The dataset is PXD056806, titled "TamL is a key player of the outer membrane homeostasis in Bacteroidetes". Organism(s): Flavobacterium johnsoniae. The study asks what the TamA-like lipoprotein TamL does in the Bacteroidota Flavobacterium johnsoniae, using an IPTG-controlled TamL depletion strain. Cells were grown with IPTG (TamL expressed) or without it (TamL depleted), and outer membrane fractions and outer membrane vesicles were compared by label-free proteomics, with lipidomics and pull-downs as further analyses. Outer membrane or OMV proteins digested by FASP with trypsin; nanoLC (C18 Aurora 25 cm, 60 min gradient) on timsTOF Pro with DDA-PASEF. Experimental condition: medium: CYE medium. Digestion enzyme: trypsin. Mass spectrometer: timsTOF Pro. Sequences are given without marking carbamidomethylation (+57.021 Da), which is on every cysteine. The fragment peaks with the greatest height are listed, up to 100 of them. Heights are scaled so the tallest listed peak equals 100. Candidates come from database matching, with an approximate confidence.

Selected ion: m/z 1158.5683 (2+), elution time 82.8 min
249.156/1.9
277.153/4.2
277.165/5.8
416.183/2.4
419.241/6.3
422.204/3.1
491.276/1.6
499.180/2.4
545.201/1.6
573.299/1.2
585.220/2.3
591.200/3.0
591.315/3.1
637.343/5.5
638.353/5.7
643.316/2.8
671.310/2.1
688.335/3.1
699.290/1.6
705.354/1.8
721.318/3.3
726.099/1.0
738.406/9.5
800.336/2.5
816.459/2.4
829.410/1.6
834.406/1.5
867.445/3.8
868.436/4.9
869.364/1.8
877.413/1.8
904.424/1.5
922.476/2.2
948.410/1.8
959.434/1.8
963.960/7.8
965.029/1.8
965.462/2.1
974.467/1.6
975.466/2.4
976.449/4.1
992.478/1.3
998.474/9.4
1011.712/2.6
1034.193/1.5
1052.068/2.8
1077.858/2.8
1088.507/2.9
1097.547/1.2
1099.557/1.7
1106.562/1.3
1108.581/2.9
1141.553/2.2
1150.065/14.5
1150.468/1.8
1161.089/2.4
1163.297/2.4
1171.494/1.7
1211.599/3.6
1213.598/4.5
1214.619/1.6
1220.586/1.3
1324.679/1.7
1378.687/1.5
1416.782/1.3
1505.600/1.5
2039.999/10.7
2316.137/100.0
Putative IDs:
1. YIISNNESALNVMETFAMIR, 0.99
Formula: C101H162N26O32S2 | Calculated mass: 2315.1290 Da | Mass error: -3.0 ppm | Share of listed intensity explained: 65% | Cleavages seen: 13 of 19 | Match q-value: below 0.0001 | Neutral mass: 2315.122 Da
Interpreted peaks: 249.156: a2 | 277.153: b2 | 419.241: y3 | 573.299: b5-H2O | 591.315: b5 | 637.343: y5 | 688.335: b6-NH3 | 705.354: b6 | 738.406: y6 | 834.406: b7 | 867.445: y7 | 963.960: y17^2+ | 974.467: b9-H2O | 992.478: b9 | 998.474: y8 | 1088.507: b10-NH3 | 1097.547: y9 | 1150.065: p-NH3^2+ | 1211.599: y10 | 1324.679: y11 | 1378.687: y12-NH3 | 2039.999: y18 | 2316.137: p